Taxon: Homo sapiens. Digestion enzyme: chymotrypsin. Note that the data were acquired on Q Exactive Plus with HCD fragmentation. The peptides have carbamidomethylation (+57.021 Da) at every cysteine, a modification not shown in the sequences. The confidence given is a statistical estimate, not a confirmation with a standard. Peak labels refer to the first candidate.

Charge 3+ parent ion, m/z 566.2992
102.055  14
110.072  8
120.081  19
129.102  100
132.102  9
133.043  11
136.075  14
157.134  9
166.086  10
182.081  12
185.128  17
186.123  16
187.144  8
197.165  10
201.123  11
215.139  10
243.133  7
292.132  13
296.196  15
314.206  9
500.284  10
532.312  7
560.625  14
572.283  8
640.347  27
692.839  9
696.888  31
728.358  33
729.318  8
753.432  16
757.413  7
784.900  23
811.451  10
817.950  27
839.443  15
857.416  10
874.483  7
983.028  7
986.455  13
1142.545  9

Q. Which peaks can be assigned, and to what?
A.
- 182.081: y1+ +Y
- 729.318: y5+
- 857.416: y6+ +K
- 986.455: y7+ +E
- 1142.545: y9+ +GV
- 692.839: y11++ +LE
- 728.358: y12++ +A
- 784.900: y13++ +L
- 292.132: y4-NH3++
- 296.196: b3-NH3+
- 560.625: p-NH3+++
- 102.055: imm E
- 120.081: imm F
- 136.075: imm Y

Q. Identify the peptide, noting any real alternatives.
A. KLALEGVEKERDFY (very strong)

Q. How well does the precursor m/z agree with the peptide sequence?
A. m/z (calc) = 566.3017; error = -4.4 ppm.

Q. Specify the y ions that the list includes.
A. y1, y5, y6, y7, y9, y11, y12 and y13.